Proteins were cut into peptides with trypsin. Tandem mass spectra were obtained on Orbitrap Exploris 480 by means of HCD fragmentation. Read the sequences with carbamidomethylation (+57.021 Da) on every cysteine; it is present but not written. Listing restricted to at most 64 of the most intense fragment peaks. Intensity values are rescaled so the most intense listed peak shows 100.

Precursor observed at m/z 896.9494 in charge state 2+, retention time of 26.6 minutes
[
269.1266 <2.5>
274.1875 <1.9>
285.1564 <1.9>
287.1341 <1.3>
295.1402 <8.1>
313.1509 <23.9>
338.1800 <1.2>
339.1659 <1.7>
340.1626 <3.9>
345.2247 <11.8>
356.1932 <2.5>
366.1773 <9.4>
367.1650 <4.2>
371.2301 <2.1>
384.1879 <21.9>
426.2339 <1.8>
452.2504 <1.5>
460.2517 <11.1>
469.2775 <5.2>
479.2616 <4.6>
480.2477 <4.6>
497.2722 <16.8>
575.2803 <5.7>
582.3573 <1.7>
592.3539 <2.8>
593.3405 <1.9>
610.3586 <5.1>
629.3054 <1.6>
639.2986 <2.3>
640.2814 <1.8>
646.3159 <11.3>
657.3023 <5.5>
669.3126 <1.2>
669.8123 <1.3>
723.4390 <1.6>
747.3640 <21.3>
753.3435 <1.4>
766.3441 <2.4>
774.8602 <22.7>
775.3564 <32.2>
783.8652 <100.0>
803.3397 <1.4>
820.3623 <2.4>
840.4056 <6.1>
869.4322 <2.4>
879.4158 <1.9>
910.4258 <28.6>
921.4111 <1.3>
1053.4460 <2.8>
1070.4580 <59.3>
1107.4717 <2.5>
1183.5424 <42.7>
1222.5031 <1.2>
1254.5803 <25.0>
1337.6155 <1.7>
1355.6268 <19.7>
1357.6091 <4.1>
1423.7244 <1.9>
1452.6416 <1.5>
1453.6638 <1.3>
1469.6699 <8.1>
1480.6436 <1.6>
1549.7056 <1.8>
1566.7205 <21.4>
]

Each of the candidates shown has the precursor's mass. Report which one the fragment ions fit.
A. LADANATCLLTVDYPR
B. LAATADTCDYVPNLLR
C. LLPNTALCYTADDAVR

C fits best. b and y ions with a match: 2 for A, 2 for B and 17 for C.

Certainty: 99%
What each peak is: 269.1266 (int. NTA-H2O) | 274.1875 (y2) | 287.1341 (int. NTA) | 295.1402 (int. PNT-H2O) | 313.1509 (int. PNT) | 345.2247 (y3) | 384.1879 (int. PNTA) | 426.2339 (int. LPNT) | 460.2517 (y4) | 497.2722 (int. PNTAL) | 575.2803 (y5) | 582.3573 (a6) | 610.3586 (b6) | 646.3159 (y6) | 657.3023 (int. PNTALC) | 669.3126 (y12-H2O(2+)) | 669.8123 (y12-H2O(2+) M+1) | 723.4390 (b7) | 747.3640 (y7) | 774.8602 (y14-H2O(2+)) | 775.3564 (y14-NH3(2+)) | 783.8652 (y14(2+)) | 840.4056 (y15(2+)) | 910.4258 (y8) | 1070.4580 (y9) | 1183.5424 (y10) | 1254.5803 (y11) | 1337.6155 (y12-H2O) | 1355.6268 (y12) | 1452.6416 (y13-NH3) | 1469.6699 (y13) | 1549.7056 (y14-NH3) | 1566.7205 (y14)